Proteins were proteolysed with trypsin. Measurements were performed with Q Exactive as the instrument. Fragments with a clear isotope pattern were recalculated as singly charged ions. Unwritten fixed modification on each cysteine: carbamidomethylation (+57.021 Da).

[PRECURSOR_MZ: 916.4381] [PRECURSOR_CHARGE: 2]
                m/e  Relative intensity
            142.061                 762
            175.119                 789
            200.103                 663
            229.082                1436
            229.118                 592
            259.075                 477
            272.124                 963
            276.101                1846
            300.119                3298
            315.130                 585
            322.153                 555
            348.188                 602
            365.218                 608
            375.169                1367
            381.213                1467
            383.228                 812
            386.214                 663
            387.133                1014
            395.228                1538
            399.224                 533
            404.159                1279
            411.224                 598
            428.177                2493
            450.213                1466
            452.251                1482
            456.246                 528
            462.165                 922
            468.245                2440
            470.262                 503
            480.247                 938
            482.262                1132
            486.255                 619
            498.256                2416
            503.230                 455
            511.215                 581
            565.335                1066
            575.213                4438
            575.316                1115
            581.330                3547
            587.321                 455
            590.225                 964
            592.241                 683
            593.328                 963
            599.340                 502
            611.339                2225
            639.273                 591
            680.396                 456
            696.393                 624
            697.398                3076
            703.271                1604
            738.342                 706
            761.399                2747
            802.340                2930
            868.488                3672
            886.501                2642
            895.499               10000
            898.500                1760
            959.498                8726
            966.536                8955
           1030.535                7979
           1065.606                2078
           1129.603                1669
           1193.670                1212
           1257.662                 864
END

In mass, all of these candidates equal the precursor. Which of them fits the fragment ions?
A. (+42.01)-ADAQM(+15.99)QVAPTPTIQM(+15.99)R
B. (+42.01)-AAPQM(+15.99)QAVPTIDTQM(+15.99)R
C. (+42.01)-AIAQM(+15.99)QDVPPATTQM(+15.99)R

Candidate A, (+42.01)-ADAQM(+15.99)QVAPTPTIQM(+15.99)R.

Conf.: 99%
Interpreted peaks:
  175.119 y1
  229.082 b2
  272.124 a3
  300.119 b3
  315.130 internal-DAQ
  322.153 y2
  375.169 internal-M(+15.99)QV
  386.214 y3-CH4SO
  404.159 internal-QM(+15.99)Q
  428.177 b4
  450.213 y3
  462.165 internal-DAQM(+15.99)
  480.247 y8++
  503.230 internal-QM(+15.99)QV
  511.215 b5-CH4SO
  575.213 b5
  639.273 b6-CH4SO
  697.398 y6-CH4SO
  703.271 b6
  738.342 b7-CH4SO
  761.399 y6
  802.340 b7
  895.499 y8-CH4SO
  959.498 y8
  966.536 y9-CH4SO
  1030.535 y9
  1065.606 y10-CH4SO
  1129.603 y10
  1193.670 y11-CH4SO
  1257.662 y11